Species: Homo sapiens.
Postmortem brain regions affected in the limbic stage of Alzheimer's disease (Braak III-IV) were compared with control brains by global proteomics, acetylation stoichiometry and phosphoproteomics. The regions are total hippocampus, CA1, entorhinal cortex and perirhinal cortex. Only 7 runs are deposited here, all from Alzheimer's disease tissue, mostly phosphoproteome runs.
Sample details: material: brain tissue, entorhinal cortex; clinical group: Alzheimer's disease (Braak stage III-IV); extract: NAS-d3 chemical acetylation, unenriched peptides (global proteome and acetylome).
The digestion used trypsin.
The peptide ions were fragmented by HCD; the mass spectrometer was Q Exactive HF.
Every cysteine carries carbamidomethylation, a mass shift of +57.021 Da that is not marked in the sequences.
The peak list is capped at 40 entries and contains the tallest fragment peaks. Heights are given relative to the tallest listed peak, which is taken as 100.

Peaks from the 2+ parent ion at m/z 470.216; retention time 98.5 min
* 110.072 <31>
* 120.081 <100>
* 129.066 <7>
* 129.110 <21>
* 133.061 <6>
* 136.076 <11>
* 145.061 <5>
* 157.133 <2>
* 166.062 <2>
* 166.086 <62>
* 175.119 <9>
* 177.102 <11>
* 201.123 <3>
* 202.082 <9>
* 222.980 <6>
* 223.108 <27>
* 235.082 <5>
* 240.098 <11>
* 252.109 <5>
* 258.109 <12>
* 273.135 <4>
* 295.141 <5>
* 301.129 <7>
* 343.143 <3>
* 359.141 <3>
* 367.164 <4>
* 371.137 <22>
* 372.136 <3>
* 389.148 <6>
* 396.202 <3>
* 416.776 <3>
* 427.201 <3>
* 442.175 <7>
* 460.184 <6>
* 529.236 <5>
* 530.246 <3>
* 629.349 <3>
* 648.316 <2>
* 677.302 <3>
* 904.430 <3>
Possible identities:
#1 EQMAISGGF (prob. 0.99)
Mods: none | Elemental formula: C40H62N10O14S | Monoisotopic mass: 938.4168 Da | Protein's organism: Homo sapiens | Neutral mass: 938.417 Da | Termini: one end was not made by the enzyme | Residues the ladder does not order: E1-Q2, S6-G7
Matched peaks: [(120.08, "imm. F"), (145.06, "internal-SG"), (166.09, "y_1+"), (201.12, "internal-IS"), (202.08, "internal-SGG"), (223.11, "y_2+"), (240.10, "b_2-H2O+"), (258.11, "b_2+"), (367.16, "y_4+"), (371.14, "b_3-H2O+"), (389.15, "b_3+"), (442.18, "b_4-H2O+"), (460.18, "b_4+")]